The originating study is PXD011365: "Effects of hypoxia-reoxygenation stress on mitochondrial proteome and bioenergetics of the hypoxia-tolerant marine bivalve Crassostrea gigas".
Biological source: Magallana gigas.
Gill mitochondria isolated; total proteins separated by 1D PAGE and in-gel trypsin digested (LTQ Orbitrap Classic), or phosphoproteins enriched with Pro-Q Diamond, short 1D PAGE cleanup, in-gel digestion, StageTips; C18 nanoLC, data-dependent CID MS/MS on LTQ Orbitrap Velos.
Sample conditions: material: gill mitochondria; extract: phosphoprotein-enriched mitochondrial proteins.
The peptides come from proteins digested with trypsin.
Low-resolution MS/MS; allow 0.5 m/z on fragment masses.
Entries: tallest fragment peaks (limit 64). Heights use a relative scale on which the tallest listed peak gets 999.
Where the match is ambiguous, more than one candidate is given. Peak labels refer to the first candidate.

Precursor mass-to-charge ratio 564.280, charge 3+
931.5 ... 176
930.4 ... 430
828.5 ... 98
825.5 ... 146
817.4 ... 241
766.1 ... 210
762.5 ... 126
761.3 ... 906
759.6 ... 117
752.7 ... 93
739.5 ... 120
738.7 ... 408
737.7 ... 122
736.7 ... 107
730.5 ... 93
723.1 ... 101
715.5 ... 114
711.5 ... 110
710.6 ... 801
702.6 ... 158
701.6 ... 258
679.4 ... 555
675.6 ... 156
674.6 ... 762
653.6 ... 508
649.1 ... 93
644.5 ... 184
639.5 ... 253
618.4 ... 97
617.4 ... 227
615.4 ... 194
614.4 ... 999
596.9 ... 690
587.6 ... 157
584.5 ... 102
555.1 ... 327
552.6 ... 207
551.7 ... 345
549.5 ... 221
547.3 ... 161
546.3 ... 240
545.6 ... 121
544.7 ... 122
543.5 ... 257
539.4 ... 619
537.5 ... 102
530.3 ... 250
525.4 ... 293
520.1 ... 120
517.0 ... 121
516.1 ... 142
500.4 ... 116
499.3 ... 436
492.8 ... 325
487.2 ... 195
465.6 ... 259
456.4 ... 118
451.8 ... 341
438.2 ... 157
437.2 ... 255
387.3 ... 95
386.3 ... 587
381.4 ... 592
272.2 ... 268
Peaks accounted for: {"272.2": "y2+", "381.4": "y6++", "386.3": "y3+", "387.3": "y3+ M+1", "499.3": "y4+", "500.4": "y4+ M+1", "539.4": "b9++", "596.9": "b10++", "614.4": "y5+", "615.4": "y5+ M+1", "617.4": "y10++", "653.6": "b11++", "710.6": "b12++", "761.3": "y6+", "762.5": "y6+ M+1", "817.4": "b7+", "930.4": "b8+", "931.5": "b8+ M+1"}
Putative peptide: KDLTEDDLFDLNPR
Match probability: 99%
Modified residues: none
Molecular formula: C73H115N19O27
Theoretical neutral mass: 1689.8210 Da
Bonds covered: 7 of 13
Measured neutral mass: 1689.818 Da